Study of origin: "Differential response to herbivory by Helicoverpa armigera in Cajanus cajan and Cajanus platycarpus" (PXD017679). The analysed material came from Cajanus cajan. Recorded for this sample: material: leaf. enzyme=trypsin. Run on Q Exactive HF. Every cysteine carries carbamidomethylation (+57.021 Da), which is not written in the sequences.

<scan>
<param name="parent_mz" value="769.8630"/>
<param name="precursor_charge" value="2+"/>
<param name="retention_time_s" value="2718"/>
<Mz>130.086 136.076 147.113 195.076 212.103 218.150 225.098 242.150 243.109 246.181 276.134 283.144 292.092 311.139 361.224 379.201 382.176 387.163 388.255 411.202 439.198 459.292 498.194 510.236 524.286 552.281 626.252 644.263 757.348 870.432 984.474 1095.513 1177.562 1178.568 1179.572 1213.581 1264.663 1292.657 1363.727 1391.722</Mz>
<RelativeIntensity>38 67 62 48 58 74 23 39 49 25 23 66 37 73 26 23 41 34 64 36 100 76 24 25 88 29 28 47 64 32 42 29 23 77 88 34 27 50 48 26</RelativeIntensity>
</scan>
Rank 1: NPNTQNLLEQGSHS
Conf.: 0.99
Molecular formula: C62H99N21O25 | Monoisotopic mass: 1537.7121 Da | Error: -0.4 ppm | Bond coverage: 8 of 13 | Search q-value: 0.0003 | Protein: Inositol transporter 1 (KK1_019670, A0A151TDB8) | Precursor neutral mass: 1537.711 Da | Order not shown by the fragments: N1-P2, T4-Q5, E9-Q10, G11-S12, H13-S14
Explained peaks: 757.35: y7; 212.10: b2; 243.11: y2; 195.08: b2-NH3; 644.26: y6; 984.47: y9; 1213.58: y11; 387.16: y4; 870.43: y8; 1095.51: y10-NH3; 626.25: y6-H2O; 498.19: y5-NH3; 225.10: y2-H2O